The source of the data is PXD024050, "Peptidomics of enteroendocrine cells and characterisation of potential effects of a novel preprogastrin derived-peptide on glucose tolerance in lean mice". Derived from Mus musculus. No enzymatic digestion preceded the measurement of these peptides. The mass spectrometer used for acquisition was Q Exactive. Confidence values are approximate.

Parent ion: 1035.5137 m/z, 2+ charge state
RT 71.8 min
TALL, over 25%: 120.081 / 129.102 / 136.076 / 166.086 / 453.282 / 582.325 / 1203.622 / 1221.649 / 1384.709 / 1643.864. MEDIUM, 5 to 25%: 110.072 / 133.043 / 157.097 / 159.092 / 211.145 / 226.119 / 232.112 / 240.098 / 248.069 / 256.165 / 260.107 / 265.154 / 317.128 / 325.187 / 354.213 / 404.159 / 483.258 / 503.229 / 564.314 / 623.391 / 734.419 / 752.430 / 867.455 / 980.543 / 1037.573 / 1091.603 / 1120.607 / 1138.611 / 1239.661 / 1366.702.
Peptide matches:
- [Acetyl]-SKGPAVGIDLGTTYSC[Carbamidomethyl]VGVF (99%)
Modifications: acetylation on the N-terminus and carbamidomethylation on C16
Chemical formula: C92H144N22O30S
Calculated monoisotopic mass: 2069.0139 Da
Error: -0.5 ppm
Cleavages seen: 10 of 19
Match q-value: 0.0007
Protein's organism: Mus musculus
Fragment matches: {"F immonium": 120.081, "internal-VG-CO": 129.102, "C(cam) immonium": 133.043, "Y immonium": 136.076, "internal-VG": 157.097, "y1": 166.086, "internal-GPA": 226.119, "internal-C[Carbamidomethyl]V-CO": 232.112, "internal-SC[Carbamidomethyl]": 248.069, "internal-VGV": 256.165, "internal-C[Carbamidomethyl]V": 260.107, "y2": 265.154, "internal-C[Carbamidomethyl]VG": 317.128, "internal-GPAV": 325.187, "internal-KGPA": 354.213, "internal-SC[Carbamidomethyl]VG": 404.159, "b5": 483.258, "b6-H2O": 564.314, "b6": 582.325, "b8-H2O": 734.419, "b8": 752.430, "b9": 867.455, "b10": 980.543, "b11": 1037.573, "b12-H2O": 1120.607, "b12": 1138.611, "b13-H2O": 1221.649, "b13": 1239.661, "b14-H2O": 1384.709}